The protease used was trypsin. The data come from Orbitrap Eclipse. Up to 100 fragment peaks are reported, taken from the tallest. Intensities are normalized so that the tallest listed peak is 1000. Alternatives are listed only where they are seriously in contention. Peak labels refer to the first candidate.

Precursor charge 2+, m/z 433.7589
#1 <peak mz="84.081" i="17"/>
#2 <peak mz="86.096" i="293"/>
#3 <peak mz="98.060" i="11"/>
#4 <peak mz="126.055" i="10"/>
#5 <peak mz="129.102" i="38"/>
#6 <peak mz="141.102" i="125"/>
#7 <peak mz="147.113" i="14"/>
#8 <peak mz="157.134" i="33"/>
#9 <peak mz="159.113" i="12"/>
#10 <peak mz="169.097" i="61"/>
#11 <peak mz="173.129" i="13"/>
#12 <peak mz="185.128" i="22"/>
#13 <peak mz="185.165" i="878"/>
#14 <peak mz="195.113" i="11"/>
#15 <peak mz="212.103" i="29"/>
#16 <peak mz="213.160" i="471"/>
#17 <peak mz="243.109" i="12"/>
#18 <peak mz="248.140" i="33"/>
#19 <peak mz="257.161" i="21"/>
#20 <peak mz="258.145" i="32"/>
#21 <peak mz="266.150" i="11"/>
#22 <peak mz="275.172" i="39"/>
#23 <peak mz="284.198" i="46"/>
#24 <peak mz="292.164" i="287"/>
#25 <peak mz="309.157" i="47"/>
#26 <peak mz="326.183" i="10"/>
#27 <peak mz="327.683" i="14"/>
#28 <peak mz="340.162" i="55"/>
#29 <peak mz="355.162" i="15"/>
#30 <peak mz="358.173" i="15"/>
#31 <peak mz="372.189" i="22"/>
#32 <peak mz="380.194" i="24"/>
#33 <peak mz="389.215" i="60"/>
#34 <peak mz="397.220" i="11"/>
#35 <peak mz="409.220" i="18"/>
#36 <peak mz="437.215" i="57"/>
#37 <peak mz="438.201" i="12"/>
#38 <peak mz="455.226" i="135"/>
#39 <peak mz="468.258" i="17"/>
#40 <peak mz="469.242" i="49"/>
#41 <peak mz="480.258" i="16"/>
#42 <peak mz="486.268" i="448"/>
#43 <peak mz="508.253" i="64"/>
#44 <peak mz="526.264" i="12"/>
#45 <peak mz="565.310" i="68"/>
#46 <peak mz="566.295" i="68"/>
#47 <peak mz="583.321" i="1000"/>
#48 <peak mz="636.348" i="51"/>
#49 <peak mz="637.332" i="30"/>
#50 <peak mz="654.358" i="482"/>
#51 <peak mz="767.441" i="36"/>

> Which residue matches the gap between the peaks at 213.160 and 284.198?
The distance between the peaks is 71.038, which fits the residue mass of alanine (A), 71.037.

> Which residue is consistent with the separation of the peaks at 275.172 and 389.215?
The step is 114.043; asparagine (N) has residue mass 114.043 and matches it.

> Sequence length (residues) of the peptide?
It contains 8 residues.

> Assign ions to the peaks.
ion	m/z
y_1 +K	147.11
y_2 +Q	275.17
y_3 +N	389.22
y_4 +P	486.27
y_5 +P	583.32
y_5++	292.16
y_6 +A	654.36
y_6++	327.68
y_7 +L	767.44
b_2 +VL	213.16
b_3 +A	284.20
y_1-H2O	129.10
y_2-H2O	257.16
y_2-NH3	258.15
y_3-NH3	372.19
y_4-H2O	468.26
y_4-NH3	469.24
y_5-NH3	566.30
y_6-NH3	637.33
a_2	185.17
int. AP-CO	141.10
int. LA-CO	157.13
int. AP	169.10
int. LA	185.13
int. PP	195.11
int. PN	212.10
int. NQ	243.11
int. APP	266.15
int. PPN	309.16
int. PNQ	340.16
int. APPN	380.19
int. PPNQ	437.22
imm. K-NH3	84.08
imm. L/I	86.10

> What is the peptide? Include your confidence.
VLAPPNQK (confidence 99%)

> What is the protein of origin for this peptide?
PsbP C-terminal domain-containing protein (KIW84_035609, A0A9D4Y203, Pisum sativum), residues 158 to 165.